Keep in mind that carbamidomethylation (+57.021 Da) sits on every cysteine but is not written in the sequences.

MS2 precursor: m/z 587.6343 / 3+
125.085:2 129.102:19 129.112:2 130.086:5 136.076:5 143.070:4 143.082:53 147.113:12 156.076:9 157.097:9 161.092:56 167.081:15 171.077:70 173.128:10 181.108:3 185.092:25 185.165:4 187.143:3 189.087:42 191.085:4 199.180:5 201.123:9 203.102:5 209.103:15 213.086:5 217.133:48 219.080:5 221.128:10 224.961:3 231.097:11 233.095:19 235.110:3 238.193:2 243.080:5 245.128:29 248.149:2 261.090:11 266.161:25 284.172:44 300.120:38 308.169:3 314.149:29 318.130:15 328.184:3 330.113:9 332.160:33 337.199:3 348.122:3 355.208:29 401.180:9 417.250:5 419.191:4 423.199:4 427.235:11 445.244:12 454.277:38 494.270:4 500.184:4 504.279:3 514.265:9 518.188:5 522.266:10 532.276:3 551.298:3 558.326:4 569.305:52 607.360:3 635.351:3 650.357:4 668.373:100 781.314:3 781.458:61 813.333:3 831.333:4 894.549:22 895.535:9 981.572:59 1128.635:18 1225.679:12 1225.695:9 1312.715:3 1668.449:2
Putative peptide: STEMSPFSLIVDVAHK (secure, 99%)
Modifications: none; Elemental formula: C78H125N19O25S; Calculated monoisotopic mass: 1759.8815 Da; Share of listed intensity explained: 84%; Cleavages seen: 14 of 15; Source protein: NmrA-like domain-containing protein (BJF96_g10301, A0AA44W7I1); Location: 153-168; Protein's organism: Verticillium dahliae
Marked peaks:
147.113  y1
284.172  y2
355.208  y3
454.277  y4
569.305  y5
668.373  y6
781.458  y7
894.549  y8
981.572  y9
1128.635  y10
1225.695  y11
1312.715  y12
189.087  b2
318.130  b3
129.102  y1-H2O
130.086  y1-NH3
266.161  y2-H2O
337.199  y3-H2O
551.298  y5-H2O
650.357  y6-H2O
171.077  b2-H2O
300.120  b3-H2O
518.188  b5-H2O
161.092  a2
157.097  internal-SP-CO
167.081  internal-SP-H2O
173.128  internal-SL-CO
181.108  internal-AH-CO
185.092  internal-SP
191.085  internal-MS-CO
201.123  internal-SL
203.102  internal-TE-CO
209.103  internal-AH
213.086  internal-TE-H2O
217.133  internal-PF-CO
219.080  internal-MS
231.097  internal-TE
233.095  internal-EM-CO
243.080  internal-EM-H2O
245.128  internal-PF
261.090  internal-EM
314.149  internal-SPF-H2O
328.184  internal-IVD
330.113  internal-EMS-H2O
332.160  internal-SPF
348.122  internal-EMS
419.191  internal-SPFS
423.199  internal-DVAH
445.244  internal-PFSL
558.326  internal-PFSLI

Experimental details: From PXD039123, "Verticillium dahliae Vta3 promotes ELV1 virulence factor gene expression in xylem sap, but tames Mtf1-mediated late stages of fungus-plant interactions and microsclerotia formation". The origin of the sample is Verticillium dahliae JR2. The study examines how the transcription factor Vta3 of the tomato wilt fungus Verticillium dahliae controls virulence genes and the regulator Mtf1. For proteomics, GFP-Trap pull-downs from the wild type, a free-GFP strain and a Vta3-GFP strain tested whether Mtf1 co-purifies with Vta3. Recorded for this sample: strain: JR2; material: mycelium; medium: potato dextrose medium; time: 5 days growth; extract: GFP-Trap pull-down eluate. Proteins were cut into peptides with trypsin. Run on Q Exactive HF. Multiply charged fragments may be listed at their singly charged m/z, since the data were charge-deconvoluted.